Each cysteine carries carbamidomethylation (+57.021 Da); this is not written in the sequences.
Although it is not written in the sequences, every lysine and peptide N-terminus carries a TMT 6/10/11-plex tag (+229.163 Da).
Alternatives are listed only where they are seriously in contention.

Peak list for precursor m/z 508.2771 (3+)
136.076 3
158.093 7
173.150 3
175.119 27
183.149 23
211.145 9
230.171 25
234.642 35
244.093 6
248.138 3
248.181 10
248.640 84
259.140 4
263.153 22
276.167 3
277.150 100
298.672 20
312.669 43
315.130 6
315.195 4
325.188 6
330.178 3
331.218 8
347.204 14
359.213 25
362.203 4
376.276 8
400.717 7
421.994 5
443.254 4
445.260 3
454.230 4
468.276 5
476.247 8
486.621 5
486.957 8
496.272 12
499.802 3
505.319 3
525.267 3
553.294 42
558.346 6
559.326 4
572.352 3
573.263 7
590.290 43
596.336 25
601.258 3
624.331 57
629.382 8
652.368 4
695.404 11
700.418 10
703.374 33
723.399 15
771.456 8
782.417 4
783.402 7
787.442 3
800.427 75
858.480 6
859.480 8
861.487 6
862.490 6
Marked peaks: y1-NH3 (158.09), y1 (175.12), int. PL-CO (183.15), int. PL (211.15), tag ion (230.17), int. NE (244.09), b2²⁺ (248.64), y2-NH3 (259.14), y2 (276.17), b3²⁺ (277.15), b4²⁺ (312.67), int. NEA (315.13), int. PLN (325.19), y3-NH3 (330.18), a1 (331.22), y3 (347.20), b1 (359.21), b5²⁺ (362.20), y7²⁺ (400.72), int. PLNE (454.23), a2 (468.28), y4 (476.25), b2 (496.27), int. PLNEA (525.27), b3 (553.29), y5-NH3 (573.26), y5 (590.29), a4 (596.34), b4 (624.33), a5 (695.40), y6 (703.37), b5 (723.40), y7-H2O (782.42), y7-NH3 (783.40), y7 (800.43)
Interpretation: EHGAVPLNEATR
Chance of being right: 0.99
Calculated mass: 1521.8102 Da; Precursor error: -0.5 ppm; Bond coverage: 11 of 11; Source protein: UBX domain-containing protein 2B (UBXN2B, Q14CS0); Location: 94-105; Residues whose order the peaks leave open: none

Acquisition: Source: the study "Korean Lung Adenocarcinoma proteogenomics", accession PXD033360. Taxon: Homo sapiens. Recorded for this sample: material: lung tissue; clinical group: never-smoker lung adenocarcinoma without EGFR or ALK alteration; extract: tryptic peptides, high-pH reversed-phase fraction, global proteome; fraction: 15. Peptides were produced with trypsin as the protease. Instrument: Q Exactive; fragmentation: HCD.